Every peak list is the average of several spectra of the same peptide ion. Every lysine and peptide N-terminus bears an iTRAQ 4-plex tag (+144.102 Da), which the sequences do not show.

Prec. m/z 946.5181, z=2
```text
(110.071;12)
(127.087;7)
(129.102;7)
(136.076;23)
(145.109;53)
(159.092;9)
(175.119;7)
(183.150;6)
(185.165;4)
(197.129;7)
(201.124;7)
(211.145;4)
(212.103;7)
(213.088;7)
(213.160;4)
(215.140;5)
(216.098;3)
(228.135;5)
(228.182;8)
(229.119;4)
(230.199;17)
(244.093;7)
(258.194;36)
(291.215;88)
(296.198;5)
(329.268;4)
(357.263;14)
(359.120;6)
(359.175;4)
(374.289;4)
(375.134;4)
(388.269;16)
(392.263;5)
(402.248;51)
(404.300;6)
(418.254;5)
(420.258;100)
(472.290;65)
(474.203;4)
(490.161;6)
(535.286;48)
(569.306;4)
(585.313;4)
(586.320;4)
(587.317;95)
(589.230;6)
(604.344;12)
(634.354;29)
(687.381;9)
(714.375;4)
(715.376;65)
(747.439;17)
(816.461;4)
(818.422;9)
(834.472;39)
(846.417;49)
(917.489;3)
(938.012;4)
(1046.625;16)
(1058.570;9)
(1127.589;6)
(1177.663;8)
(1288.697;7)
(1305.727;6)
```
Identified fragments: 291.22 (y1 +K), 420.26 (y2 +E), 535.29 (y3 +D), 634.35 (y4 +V), 747.44 (y5 +L), 834.47 (y6 +S), 1046.63 (y8 +VL), 1177.66 (y9 +M), 1305.73 (y10 +Q), 258.19 (b1 +L), 357.26 (b2 +V), 472.29 (b3 +D), 587.32 (b4 +D), 715.38 (b5 +Q), 846.42 (b6 +M), 1058.57 (b8 +VL), 402.25 (y2-H2O), 816.46 (y6-H2O), 1288.70 (y10-NH3), 569.31 (b4-H2O), 1127.59 (b9-H2O), 230.20 (a1), 329.27 (a2), 687.38 (a5), 818.42 (a6), 938.01 (parent-NH3++), 185.17 (internal VL-CO), 201.12 (internal LS), 213.16 (internal VL), 216.10 (internal DQ-CO), 244.09 (internal DQ), 359.12 (internal DDQ), 359.18 (internal QMV), 375.13 (internal DQM), 474.20 (internal DQMV), 490.16 (internal DDQM), 145.11 (intact tag)
Likeliest peptide: LVDDQMVLSLVDEK
Match confidence: 99%
Elemental formula: C77[13C]6H142N18[15N]2O27S | Calculated mass: 1891.0216 Da | Matched intensity: 82% | Bond coverage: 12 of 13 | Organism: Plasmodium falciparum | Order taken from the database: V7-L8

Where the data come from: Taxon: Plasmodium falciparum. Ion dissociation was performed by HCD.